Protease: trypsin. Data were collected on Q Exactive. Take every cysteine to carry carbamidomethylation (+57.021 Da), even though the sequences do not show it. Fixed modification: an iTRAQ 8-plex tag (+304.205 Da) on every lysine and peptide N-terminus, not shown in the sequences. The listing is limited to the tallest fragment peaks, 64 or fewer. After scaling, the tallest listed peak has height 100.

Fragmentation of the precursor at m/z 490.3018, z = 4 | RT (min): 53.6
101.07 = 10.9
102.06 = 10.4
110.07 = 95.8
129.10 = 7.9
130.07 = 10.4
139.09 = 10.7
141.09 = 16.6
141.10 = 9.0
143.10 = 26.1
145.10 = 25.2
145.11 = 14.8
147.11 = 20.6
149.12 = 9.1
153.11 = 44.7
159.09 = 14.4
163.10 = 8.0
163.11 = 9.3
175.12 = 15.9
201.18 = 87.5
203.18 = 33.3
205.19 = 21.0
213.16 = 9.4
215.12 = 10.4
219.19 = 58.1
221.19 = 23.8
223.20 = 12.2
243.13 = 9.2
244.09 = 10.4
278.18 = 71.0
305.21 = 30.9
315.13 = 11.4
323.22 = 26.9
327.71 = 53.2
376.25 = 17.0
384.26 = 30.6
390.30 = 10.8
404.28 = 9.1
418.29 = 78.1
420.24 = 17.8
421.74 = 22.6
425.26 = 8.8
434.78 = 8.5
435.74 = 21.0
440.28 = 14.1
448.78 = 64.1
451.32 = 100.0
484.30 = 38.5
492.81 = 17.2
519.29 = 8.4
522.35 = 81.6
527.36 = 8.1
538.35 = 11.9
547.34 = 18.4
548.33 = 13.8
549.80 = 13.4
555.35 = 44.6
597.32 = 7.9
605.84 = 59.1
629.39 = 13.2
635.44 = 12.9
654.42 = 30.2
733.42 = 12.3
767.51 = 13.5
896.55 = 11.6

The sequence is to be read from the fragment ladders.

Precursor m/z = 490.3018, charge = 4+, neutral mass = 1957.178 Da.

With water plus a proton (19.018) as the starting point, the y ladder from the C-terminus reads:
y1 451.32: +432.30 = K(+304.21)
y2 522.35: +71.03 = A
y3 635.44: +113.09 = L/I
From: last y ion; to: whole peptide (MH+); difference: 1322.75 = a stretch that the mass alone does not identify

b ions read from the N-terminal end; the starting point is a proton (1.007):
b1 418.29: +417.28 = L/I with the terminal +304.21
b2 555.35: +137.06 = H
b3 654.42: +99.07 = V
b4 767.51: +113.09 = L/I
b5 896.55: +129.04 = E

Given the precursor mass, the b ion at 896.55 and the y ion at 635.44 break bonds that are 427.20 apart: a stretch that the mass alone does not identify

Partial sequence: LHVLE[427.20]LAK. Mass does not tell L from I, so L stands for either.

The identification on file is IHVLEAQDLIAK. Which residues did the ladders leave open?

Gap 427.20 -> AQDL (427.207)
Total: 1957.182 Da calculated, 1957.178 Da from the precursor.

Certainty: 99%
Explained peaks:
ion	m/z
immonium Q	101.07
immonium E	102.06
immonium H	110.07
internal-VL	213.16
internal-LE	243.13
internal-QD	244.09
b2 2+	278.18
cleaved tag	305.21
internal-AQD	315.13
b3 2+	327.71
b4 2+	384.26
a1	390.30
b1	418.29
b5 2+	448.78
y1	451.32
b6 2+	484.30
y2	522.35
a2	527.36
b7 2+	548.33
b2	555.35
b8-NH3 2+	597.32
b8 2+	605.84
y3	635.44
b3	654.42
b4	767.51
b5	896.55